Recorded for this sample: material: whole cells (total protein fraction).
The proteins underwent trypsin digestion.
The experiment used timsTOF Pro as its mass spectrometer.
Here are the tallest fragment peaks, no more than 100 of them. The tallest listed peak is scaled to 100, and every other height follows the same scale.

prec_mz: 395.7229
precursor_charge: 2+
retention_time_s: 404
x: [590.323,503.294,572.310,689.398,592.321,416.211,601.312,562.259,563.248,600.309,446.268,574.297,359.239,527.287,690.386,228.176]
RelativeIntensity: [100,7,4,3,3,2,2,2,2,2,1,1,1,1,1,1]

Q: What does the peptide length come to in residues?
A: Number of residues: 8.

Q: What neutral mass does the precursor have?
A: 789.431 Da, the result of (m/z minus 1.00728) times 2.

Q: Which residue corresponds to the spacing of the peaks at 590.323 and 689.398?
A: Gap of 99.075 observed, consistent with residue mass 99.068 for valine (V).

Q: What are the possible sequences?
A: TVSGSIAR [near certain, 99%]

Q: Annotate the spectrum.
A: 359.239 (y3), 446.268 (y4), 503.294 (y5), 527.287 (b6-H2O), 572.310 (y6-H2O), 590.323 (y6), 689.398 (y7)

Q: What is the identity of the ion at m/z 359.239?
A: The peak at m/z 359.239 is y3: the last 3 residues (IAR), charge 1+.

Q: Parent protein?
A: Small ribosomal subunit protein uS2 (rpsB, Q9A703), residues 108 to 115.

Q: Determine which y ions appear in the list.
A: y3, y4, y5, y6 and y7.